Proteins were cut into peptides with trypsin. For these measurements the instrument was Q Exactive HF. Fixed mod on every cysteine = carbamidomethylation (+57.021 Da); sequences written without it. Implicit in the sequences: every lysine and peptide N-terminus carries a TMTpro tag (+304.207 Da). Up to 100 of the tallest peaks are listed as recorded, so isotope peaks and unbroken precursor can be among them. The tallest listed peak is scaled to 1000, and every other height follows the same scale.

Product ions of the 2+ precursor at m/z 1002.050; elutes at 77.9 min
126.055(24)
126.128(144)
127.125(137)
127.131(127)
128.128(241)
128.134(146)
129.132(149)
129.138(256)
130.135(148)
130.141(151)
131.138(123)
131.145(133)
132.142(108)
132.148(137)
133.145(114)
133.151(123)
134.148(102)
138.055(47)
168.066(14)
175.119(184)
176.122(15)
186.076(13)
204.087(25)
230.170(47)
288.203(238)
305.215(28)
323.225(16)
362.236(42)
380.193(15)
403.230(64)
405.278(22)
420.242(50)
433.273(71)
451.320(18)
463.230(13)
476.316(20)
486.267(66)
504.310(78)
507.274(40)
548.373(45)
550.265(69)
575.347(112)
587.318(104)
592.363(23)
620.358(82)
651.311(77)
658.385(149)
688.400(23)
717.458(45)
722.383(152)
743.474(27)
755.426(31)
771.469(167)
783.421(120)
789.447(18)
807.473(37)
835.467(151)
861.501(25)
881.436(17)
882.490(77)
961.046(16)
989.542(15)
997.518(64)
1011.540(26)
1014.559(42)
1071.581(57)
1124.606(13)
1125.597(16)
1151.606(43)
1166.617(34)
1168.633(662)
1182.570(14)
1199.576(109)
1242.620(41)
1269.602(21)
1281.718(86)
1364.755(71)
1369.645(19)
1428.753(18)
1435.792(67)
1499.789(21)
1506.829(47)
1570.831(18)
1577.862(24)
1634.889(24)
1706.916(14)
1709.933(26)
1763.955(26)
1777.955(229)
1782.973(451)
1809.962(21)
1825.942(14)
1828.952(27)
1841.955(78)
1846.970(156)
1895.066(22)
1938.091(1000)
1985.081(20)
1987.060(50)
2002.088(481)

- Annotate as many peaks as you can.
  175.119: y1 +R; 288.203: y2 +I; 688.400: y6; 789.447: y7 +T; 1014.559: y9 +PQ; 1071.581: y10 +G; 1168.633: y11 +P; 1281.718: y12 +I; 1428.753: y13 +M(+15.99); 1499.789: y14 +A; 1570.831: y15 +A; 362.236: b1 +G; 433.273: b2 +A; 504.310: b3 +A; 575.347: b4 +A; 722.383: b5 +M(+15.99); 835.467: b6 +I; 989.542: b8 +PG; 1151.606: y11-17; 1364.755: y13-64; 1435.792: y14-64; 1506.829: y15-64; 1577.862: y16-64; 658.385: b5-64; 771.469: b6-64; 405.278: a2; 476.316: a3; 807.473: a6; 380.193: internal PGPQ; 305.215: cleaved tag; 126.128: reporter; 127.125: reporter; 127.131: reporter; 128.128: reporter; 128.134: reporter; 129.132: reporter; 129.138: reporter; 130.135: reporter; 130.141: reporter; 131.138: reporter; 131.145: reporter; 132.142: reporter; 132.148: reporter; 133.145: reporter; 133.151: reporter; 134.148: reporter; 176.122: y1 iso1

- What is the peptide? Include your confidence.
  GAAAM(+15.99)IPGPQTVATEIR (0.99)

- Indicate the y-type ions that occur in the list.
  y1, y2, y6, y7, y9, y10, y11, y12, y13, y14 and y15.